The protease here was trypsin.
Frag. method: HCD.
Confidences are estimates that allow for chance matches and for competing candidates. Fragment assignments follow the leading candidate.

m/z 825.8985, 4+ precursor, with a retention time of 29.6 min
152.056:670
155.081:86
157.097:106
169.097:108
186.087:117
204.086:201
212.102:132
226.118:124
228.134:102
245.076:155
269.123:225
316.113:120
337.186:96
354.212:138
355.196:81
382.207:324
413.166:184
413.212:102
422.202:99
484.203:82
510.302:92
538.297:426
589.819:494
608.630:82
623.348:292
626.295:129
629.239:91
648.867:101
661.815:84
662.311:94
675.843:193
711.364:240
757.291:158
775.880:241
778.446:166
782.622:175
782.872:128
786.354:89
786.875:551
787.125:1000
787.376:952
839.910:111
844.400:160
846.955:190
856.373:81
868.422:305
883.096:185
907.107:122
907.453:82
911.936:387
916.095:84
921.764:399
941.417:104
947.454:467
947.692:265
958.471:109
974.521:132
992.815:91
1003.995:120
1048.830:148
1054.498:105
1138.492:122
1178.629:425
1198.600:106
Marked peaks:
- y3 +HEK, 413.212
- y5 +PL, 623.348
- y10, 1178.629
- y10^2, 589.819
- y12^2 +GD, 675.843
- y13^2 +A, 711.364
- y14^2 +E, 775.880
- y15^2 +Q, 839.910
- y16^2 +G, 868.422
- y17^2 +S, 911.936
- y18^2 +A, 947.454
- y19^2 +L, 1003.995
- y26^3, 921.764
- y30^3, 1048.830
- y30^4, 786.875
- b2 +GV, 157.097
- b6, 538.297
- a6, 510.302
- internal-PNG, 269.123
- internal-AED, 316.113
- internal-PNGI, 382.207
- internal-PAED, 413.166
- internal-PAEDSE, 629.239
- y30^4 13C, 787.125
- y30^4 13C2, 787.376
Best candidate: GVPNGIPAEDSEQLASGQEAGDPGC(+57.02)LKPLHEK, probability 90%
PTMs: carbamidomethylation on C25
Mass error: -2.4 ppm
Bonds covered: 13 of 31
Observed mass: 3299.565 Da